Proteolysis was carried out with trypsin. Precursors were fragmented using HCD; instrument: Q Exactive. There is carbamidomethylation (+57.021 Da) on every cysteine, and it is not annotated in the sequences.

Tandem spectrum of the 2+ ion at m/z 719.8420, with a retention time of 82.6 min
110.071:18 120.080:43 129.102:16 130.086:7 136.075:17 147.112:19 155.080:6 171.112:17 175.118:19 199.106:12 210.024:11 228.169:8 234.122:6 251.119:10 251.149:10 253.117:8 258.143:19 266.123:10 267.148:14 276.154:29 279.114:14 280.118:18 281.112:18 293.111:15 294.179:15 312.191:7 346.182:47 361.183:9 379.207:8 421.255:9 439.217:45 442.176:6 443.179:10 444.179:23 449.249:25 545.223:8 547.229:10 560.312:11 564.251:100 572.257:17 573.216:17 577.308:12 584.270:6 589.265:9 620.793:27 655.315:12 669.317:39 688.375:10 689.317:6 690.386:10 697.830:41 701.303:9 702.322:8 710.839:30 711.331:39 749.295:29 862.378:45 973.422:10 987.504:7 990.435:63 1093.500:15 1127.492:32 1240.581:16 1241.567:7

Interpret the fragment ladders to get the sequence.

The precursor m/z of 719.8420 at charge 2+ translates to a neutral mass of 1437.669 Da.

y ladder as read from the C-terminus, with water plus a proton (19.018) as the base:
y1 175.118: +156.100 = R
y 346.182: +171.064 = a mass that would fit G + N
y 589.265: +243.083 = a mass that would fit D + Q, or E + N, or G + W
y 749.295: +160.030 = C(+57.02)
y 862.378: +113.083 = L/I
y 990.435: +128.057 = Q
y 1127.492: +137.057 = H
y 1240.581: +113.089 = L/I
Difference between MH+ and the last y ion: 198.10 = a mass that would fit P + T

The b ladder begins at 1.007 (a proton) and is read from the N-terminus:
b2 199.106: +198.099 = a mass that would fit P + T
b3 312.191: +113.085 = L/I
b4 449.249: +137.058 = H
b5 577.308: +128.059 = Q
b6 690.386: +113.078 = L/I
b 1093.500: +403.114 = a stretch that the mass alone does not identify

Together the steps give [gap 198.099]LHQLC[gap 243.083][gap 171.064]R, with each open stretch written as its mass. L is written for L/I.

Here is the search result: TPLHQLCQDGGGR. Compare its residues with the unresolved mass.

198.099 = TP (calculated 198.100)
243.083 = QD (calculated 243.086)
171.064 = GGG (calculated 171.064)
Peptide mass: 1437.678 Da (calculated).

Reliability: 99%
Explained peaks: 110.071 = immonium H, 171.112 = a2, 175.118 = y1, 199.106 = b2, 251.149 = int. LH, 266.123 = int. HQ, 294.179 = b3-H2O, 312.191 = b3, 346.182 = y4, 379.207 = int. LHQ, 421.255 = a4, 444.179 = y5-NH3, 449.249 = b4, 564.251 = y10²⁺, 577.308 = b5, 589.265 = y6, 620.793 = y11²⁺, 669.317 = y12²⁺, 690.386 = b6, 710.839 = parent-H2O²⁺, 711.331 = parent-NH3²⁺, 749.295 = y7, 862.378 = y8, 990.435 = y9, 1093.500 = b9, 1127.492 = y10, 1240.581 = y11